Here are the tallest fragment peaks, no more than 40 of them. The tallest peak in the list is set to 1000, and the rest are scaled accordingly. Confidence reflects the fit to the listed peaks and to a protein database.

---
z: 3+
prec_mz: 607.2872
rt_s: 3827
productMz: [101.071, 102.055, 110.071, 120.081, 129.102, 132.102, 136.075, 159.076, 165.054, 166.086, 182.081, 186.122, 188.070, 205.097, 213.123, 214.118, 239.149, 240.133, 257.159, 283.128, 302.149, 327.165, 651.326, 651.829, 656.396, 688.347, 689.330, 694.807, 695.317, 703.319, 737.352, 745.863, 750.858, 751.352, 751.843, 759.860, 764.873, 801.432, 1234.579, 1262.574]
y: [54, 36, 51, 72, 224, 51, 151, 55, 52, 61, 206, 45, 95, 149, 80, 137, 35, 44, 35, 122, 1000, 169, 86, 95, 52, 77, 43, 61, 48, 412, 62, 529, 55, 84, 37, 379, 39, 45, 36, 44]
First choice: KQEQEEYQREGIPW, 90%
Precursor error: -7.6 ppm | Cleavages seen: 4 of 13 | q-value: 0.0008 | From protein: Unconventional myosin-Id (MYO1D, O94832) | Stretches of unproven order: K1-Q2, E3-G11
Marked peaks:
* 101.07 = imm. Q
* 102.06 = imm. E
* 120.08 = b2-H2O(2+)
* 136.08 = imm. Y
* 205.10 = y1
* 239.15 = b2-H2O
* 240.13 = b2-NH3
* 257.16 = b2
* 302.15 = y2
* 694.81 = b11-NH3(2+)
* 703.32 = b11(2+)
* 750.86 = b12-H2O(2+)
* 751.35 = b12-NH3(2+)
* 759.86 = b12(2+)

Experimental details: The sample comes from Homo sapiens. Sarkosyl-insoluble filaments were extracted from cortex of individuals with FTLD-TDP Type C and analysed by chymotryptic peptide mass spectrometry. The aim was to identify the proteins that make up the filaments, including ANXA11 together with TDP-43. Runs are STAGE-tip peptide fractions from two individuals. Conditions of this sample: material: prefrontal cortex, sarkosyl-insoluble filament extract; clinical group: FTLD-TDP type C; extract: sarkosyl-insoluble, chymotrypsin digest; fraction: 1. Protein cleavage by chymotrypsin. Instrument: Q Exactive Plus (fragmentation by HCD).